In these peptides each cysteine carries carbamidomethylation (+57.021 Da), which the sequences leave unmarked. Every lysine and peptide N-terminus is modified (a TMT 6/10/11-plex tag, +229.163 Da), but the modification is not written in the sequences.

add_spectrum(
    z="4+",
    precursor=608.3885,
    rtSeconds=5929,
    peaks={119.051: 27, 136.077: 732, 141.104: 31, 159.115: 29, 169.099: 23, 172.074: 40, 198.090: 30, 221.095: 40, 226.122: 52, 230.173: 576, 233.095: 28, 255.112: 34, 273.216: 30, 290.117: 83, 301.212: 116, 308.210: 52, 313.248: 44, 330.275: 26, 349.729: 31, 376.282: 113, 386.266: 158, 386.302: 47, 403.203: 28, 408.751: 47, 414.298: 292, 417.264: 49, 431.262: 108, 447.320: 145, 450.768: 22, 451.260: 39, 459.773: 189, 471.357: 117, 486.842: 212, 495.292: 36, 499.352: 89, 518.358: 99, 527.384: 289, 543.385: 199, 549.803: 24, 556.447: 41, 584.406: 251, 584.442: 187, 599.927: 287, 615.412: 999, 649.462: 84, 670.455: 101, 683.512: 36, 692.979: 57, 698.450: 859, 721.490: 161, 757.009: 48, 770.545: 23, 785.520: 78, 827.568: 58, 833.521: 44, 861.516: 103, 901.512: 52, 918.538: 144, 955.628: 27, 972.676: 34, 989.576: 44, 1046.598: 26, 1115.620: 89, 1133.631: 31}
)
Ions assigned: y_1 at 376.282 | y_2 at 447.320 | y_3 at 518.358 | y_4 at 615.412 | y_4(2+) at 308.210 | y_5 at 972.676 | y_5(2+) at 486.842 | y_6(2+) at 543.385 | y_7(2+) at 599.927 | y_8(2+) at 649.462 | y_9(2+) at 692.979 | y_10(2+) at 721.490 | y_11(2+) at 757.009 | y_12(2+) at 785.520 | b_1 at 301.212 | b_2 at 414.298 | b_3 at 527.384 | b_4 at 584.406 | b_5 at 698.450 | b_6 at 861.516 | b_7 at 918.538 | b_8 at 989.576 | b_9 at 1046.598 | b_10 at 1133.631 | b_7-17 at 901.512 | b_10-18 at 1115.620 | a_1 at 273.216 | a_2 at 386.302 | a_5 at 670.455 | a_6 at 833.521 | int PA-28 at 141.104 | int PA at 169.099 | int GN at 172.074 | int YG at 221.095 | int LK at 471.357 | int LLK at 584.442 | int VLLK at 683.512 | Imm-Y at 136.077 | whole tag at 230.173
Best match: AILGNYGAGSVLLKPAAK (0.99)
Modifications: only the fixed ones
Molecular formula: C104[13C]12H195N24[15N]3O28
Calculated mass: 2429.4979 Da
Precursor error: +11.1 ppm
Matched intensity: 84%
Cleavages seen: 17 of 17
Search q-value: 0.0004
Protein match: Small ribosomal subunit protein uS5 (rpsE, B8G1Y3)
Protein positions: 84-101
Protein's organism: Desulfitobacterium hafniense
Specificity: one end was not made by the enzyme
Residues the ladder does not order: none

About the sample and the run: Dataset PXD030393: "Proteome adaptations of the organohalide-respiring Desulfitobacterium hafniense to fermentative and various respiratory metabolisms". Sample from Desulfitobacterium hafniense DCB-2. Conditions of this sample: strain: DCB-2; material: cells; extract: OFF-Gel peptide fraction; fraction: 12. Peptides were generated by digestion with trypsin. For these measurements the instrument was Orbitrap Fusion Lumos and fragmentation was done by HCD.